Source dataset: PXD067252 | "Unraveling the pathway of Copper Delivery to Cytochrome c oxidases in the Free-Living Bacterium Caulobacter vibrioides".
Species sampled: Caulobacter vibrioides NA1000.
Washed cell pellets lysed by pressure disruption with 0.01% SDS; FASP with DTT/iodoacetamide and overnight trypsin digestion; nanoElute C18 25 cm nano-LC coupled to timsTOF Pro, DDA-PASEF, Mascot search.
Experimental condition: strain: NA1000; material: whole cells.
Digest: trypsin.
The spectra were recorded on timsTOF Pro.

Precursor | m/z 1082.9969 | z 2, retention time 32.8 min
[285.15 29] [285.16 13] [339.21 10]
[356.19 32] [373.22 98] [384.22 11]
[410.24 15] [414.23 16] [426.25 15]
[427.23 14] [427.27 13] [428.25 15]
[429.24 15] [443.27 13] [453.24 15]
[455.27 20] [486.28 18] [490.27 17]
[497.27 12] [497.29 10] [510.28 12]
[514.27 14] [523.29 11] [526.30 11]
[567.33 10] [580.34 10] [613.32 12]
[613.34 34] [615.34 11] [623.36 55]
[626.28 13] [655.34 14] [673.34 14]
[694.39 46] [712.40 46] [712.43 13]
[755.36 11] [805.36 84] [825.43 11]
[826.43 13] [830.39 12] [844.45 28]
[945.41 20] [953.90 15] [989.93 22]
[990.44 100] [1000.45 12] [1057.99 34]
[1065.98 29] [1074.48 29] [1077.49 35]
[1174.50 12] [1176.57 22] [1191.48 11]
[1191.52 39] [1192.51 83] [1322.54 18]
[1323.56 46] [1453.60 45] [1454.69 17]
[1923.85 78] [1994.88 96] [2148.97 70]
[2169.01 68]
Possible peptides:
1. AVAGGVASVMMNSGQSC[Carbamidomethyl]NAPTR	moderate
2. AVGGGIASVMMNSGQSC[Carbamidomethyl]NAPTR	very weak
The evidence is split between these peptides.
Marked peaks for the first candidate:
356.19 → b5
373.22 → y3
426.25 → y4-H2O
427.23 → y4-NH3
455.27 → b6
526.30 → b7
613.34 → b8
694.39 → b9-H2O
712.40 → b9
805.36 → y7
825.43 → b10-H2O
953.90 → y19-NH3(2+)
990.44 → y9
1074.48 → prec-NH3(2+)
1077.49 → y10
1174.50 → y11-NH3
1191.52 → y11
1322.54 → y12
1453.60 → y13
1923.85 → y19
1994.88 → y20